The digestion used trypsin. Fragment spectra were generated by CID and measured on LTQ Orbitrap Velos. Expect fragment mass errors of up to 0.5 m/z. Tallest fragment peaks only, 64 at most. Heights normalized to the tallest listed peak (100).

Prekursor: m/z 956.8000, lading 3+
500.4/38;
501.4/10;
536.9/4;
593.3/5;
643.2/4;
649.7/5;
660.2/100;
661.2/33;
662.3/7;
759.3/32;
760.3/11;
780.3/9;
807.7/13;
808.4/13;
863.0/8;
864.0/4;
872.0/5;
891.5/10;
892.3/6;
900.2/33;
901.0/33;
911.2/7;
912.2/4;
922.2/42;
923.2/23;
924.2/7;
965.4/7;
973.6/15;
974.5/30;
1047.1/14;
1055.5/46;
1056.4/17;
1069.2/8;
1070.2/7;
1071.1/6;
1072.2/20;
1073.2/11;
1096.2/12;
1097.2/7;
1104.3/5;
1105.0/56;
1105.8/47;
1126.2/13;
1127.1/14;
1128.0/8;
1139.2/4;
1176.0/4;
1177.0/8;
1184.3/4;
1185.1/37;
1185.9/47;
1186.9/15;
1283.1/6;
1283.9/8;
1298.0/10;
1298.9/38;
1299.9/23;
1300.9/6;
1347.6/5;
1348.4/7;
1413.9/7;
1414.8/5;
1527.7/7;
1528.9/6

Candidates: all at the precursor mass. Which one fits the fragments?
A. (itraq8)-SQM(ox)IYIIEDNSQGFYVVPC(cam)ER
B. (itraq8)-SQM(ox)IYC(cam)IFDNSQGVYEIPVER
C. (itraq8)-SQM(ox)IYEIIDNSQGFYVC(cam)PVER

Answer: C
b and y ions matched to peaks: 10 for A, 2 for B and 12 for C.

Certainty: 0.99
Matched peaks:
ion	m/z
y4	500.4
y4 M+1	501.4
y5-NH3	643.2
y5	660.2
y5 M+1	661.2
y6	759.3
y6 M+1	760.3
b4	780.3
b11^2	807.7
b12-H2O^2	863.0
b12^2	872.0
b13-H2O^2	891.5
b13^2	900.2
y7	922.2
y7 M+1	923.2
b14^2	974.5
b15^2	1055.5
y8	1069.2
b6	1072.2
b6 M+1	1073.2
b16-H2O^2	1096.2
b16^2	1105.0
y9	1126.2
b17-H2O^2	1176.0
b17^2	1185.1
b19^2	1283.1
b20^2	1347.6
b10	1527.7
b10 M+1	1528.9